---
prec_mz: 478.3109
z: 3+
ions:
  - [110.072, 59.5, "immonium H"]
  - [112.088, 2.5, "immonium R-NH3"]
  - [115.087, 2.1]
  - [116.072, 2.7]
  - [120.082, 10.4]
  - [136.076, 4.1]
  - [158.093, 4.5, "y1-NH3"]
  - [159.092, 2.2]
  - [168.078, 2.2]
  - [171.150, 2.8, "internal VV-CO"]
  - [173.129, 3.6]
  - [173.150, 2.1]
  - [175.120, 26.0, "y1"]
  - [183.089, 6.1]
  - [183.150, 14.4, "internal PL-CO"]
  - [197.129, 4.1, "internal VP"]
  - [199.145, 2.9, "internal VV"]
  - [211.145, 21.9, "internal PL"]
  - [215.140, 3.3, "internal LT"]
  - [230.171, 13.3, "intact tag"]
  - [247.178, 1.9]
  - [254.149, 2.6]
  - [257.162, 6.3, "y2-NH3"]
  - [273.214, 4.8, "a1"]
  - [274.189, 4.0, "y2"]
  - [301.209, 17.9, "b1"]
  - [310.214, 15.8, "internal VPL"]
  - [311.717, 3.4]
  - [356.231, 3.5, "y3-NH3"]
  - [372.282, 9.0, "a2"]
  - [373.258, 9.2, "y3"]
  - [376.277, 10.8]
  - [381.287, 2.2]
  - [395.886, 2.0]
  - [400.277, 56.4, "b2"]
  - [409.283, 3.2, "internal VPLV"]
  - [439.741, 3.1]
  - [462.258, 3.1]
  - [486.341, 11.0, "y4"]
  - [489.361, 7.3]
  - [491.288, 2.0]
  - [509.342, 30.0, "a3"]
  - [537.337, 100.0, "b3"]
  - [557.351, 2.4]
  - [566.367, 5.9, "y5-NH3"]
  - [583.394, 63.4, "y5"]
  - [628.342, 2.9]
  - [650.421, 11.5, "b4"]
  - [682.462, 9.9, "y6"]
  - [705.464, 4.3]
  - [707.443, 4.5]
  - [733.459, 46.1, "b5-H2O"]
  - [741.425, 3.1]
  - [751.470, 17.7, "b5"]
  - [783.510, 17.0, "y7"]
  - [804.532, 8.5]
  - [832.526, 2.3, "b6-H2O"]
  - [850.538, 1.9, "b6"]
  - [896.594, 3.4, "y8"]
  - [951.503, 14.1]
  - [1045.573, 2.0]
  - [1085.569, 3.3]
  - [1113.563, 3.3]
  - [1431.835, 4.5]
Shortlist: {"[TMT6plex]-AVHLTVPLVVR": "near certain, 99%"}
Modifications: a TMT 6/10/11-plex tag on the N-terminus
Molecular formula: C64[13C]4H118N17[15N]O15
Precursor mass error: -1.4 ppm
Share of listed intensity explained: 83%
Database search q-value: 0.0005
Organism: Cupriavidus necator
Observed mass: 1431.911 Da
Residues whose order the peaks leave open: none

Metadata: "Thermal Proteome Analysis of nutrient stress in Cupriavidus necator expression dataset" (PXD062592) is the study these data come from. Sample from Cupriavidus necator H16. The sample: strain: H16; material: cells. The proteins underwent trypsin digestion. MS/MS acquired on Q Exactive. The peak lists were processed by MaxQuant, which moves fragments of known charge to their 1+ m/z.